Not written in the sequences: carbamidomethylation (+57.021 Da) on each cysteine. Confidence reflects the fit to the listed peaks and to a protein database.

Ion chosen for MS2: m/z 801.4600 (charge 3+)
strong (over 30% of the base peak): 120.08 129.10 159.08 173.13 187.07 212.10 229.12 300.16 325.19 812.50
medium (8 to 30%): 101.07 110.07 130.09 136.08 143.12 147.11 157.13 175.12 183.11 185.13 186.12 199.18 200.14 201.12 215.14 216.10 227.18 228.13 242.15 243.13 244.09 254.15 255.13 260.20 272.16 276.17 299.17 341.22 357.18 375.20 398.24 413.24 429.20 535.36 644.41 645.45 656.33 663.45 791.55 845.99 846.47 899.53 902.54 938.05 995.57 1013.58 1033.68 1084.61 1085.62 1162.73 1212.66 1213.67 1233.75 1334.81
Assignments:
120.08,F immonium
129.10,y1-H2O
130.09,y1-NH3
147.11,y1
159.08,a2
187.07,b2
260.20,y2
272.16,a3
300.16,b3
357.18,int(LEN)
413.24,b4
429.20,int(DALE)
535.36,y4
663.45,y5
791.55,y6
845.99,y14^2
902.54,y15^2
938.05,y16^2
995.57,y17^2
1033.68,y8
1162.73,y9
1233.75,y10
1334.81,y11
Suggested sequence: DAILDALENLTAEELKKFKLK (almost certain)
Mods: none
Formula: C109H184N26O34
Calculated mass: 2401.3468 Da
Mass error: +4.7 ppm
Share of listed intensity explained: 44%
Bond coverage: 15 of 20
Protein: Apoptosis-associated speck-like protein containing a CARD (PYCARD, Q9ULZ3)
Taxon: Homo sapiens
Measured neutral mass: 2401.358 Da
Stretches of unproven order: D1-A2, E8-L10, E14-L15, F18-K19

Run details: In terms of species, the sample is from Homo sapiens. The sample: material: peripheral blood mononuclear cells; treatment: inflammatory stimulation; extract: cytoplasmic protein fraction; method: Q Exactive, shotgun LC-MS/MS. The sample was digested using trypsin. Precursors were fragmented using HCD.